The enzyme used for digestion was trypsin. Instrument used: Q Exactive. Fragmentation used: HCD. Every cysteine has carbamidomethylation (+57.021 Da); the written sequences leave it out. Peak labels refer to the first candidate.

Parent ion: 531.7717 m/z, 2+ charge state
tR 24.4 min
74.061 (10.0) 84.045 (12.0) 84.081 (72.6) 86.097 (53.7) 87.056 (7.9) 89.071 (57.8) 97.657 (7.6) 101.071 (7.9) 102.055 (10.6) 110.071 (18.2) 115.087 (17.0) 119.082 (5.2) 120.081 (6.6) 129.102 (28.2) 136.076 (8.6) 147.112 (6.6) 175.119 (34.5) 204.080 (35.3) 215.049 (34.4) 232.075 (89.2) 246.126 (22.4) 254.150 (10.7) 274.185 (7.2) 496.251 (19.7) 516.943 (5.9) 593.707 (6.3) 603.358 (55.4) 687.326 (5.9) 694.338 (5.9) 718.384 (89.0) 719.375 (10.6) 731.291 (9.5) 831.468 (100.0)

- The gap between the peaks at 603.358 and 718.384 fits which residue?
  For a gap of 115.026, the match is aspartate (D), with residue mass 115.027.

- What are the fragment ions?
  175.12 [y1+ +R] | 274.19 [y2+ +V] | 603.36 [y4+ +SK[+114.0429]] | 718.38 [y5+ +D] | 831.47 [y6+ +L] | 496.25 [y7++ +C] | 232.08 [b2+ +AC] | 204.08 [a2+] | 86.10 [imm(L/I)]

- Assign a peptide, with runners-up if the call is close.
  {"ACLDSK[+114.0429]VR": "high"}

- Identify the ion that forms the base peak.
  The peak at m/z 831.468 comes from y6+, that is, the last 6 residues (LDSKVR), charge 1+.

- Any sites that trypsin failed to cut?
  Zero.

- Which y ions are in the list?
  y1, y2, y4, y5, y6 and y7.

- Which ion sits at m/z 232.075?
  m/z 232.075: b2+, the first 2 residues (AC), charge 1+.